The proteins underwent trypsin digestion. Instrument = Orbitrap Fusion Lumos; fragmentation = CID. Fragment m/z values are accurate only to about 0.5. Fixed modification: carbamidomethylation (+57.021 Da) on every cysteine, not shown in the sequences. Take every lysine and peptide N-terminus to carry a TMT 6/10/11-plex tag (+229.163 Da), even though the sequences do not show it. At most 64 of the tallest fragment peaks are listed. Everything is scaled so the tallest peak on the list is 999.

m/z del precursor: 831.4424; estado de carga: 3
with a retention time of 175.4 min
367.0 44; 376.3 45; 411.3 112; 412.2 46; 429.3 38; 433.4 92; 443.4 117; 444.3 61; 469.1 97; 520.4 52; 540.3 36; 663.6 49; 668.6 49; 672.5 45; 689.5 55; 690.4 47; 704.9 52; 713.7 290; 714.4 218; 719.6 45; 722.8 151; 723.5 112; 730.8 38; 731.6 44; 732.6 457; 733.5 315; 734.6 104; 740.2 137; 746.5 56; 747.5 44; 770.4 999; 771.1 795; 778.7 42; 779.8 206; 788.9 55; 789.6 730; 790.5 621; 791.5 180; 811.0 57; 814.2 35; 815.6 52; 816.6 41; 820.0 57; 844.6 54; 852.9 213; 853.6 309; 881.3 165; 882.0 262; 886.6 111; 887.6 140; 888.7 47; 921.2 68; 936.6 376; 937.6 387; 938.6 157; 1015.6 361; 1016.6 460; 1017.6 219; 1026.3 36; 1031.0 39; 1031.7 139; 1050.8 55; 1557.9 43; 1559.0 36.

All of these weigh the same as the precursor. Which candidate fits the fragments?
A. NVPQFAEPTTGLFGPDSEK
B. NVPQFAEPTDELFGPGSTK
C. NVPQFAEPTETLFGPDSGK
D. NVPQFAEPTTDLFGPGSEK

Answer: C
Count of matched b and y ions: 8 for A, 8 for B, 15 for C and 9 for D.

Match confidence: high, 99%
What each peak is:
367.0 y5++
376.3 y1
433.4 y2
443.4 b2
469.1 y7++
520.4 y3
540.3 b3
668.6 b4
713.7 b11-H2O++
714.4 y5-H2O
722.8 b11++
732.6 y5
789.6 y6
815.6 b5
852.9 b13++
881.3 b14++
886.6 b6
936.6 y7
1015.6 b7
1016.6 y17-H2O++
1031.7 y8-H2O